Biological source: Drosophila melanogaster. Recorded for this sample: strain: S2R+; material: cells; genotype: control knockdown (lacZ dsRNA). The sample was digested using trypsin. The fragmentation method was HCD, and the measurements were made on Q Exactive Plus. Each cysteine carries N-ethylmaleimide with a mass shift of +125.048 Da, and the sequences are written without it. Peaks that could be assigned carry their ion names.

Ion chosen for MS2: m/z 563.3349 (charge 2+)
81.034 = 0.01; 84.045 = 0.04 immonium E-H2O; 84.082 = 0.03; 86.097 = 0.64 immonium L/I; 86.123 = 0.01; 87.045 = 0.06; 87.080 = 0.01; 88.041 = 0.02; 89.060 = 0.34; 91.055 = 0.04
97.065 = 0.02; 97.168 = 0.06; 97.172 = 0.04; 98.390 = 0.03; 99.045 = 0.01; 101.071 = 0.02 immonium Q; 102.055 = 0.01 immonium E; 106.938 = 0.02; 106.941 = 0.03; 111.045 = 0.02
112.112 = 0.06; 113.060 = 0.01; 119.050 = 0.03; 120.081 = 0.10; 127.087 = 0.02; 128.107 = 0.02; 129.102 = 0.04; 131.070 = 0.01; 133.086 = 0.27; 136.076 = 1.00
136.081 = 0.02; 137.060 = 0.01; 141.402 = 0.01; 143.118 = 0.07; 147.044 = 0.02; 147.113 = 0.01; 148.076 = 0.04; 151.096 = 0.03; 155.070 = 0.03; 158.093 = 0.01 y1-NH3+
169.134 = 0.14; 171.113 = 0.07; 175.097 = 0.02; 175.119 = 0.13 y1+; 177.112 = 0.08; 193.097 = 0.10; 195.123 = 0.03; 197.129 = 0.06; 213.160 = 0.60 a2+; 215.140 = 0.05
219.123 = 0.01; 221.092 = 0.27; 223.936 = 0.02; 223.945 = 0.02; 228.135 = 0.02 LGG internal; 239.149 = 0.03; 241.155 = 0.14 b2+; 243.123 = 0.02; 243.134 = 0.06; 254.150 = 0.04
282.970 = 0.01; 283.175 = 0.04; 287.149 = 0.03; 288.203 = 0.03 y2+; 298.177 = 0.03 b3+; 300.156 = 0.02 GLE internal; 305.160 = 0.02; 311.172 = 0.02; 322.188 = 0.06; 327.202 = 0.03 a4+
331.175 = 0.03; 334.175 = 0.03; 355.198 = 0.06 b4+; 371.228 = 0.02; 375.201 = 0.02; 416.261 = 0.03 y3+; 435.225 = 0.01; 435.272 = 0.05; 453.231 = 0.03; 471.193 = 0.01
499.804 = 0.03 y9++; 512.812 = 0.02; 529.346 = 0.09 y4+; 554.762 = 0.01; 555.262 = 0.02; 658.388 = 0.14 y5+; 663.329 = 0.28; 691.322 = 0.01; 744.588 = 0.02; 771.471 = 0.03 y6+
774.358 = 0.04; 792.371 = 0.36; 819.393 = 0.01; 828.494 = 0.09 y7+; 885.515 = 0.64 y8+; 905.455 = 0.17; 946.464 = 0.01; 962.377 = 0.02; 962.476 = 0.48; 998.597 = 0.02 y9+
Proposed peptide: [Delta:H(2)C(2)]-TLGGLEIQLR
P(correct): 0.85
Other possibilities: another sequence or form - 0.15
Modifications: an acetaldehyde adduct on the N-terminus
Precursor mass error: -0.1 ppm
Share of listed intensity explained: 35%
Bond coverage: 9 of 9
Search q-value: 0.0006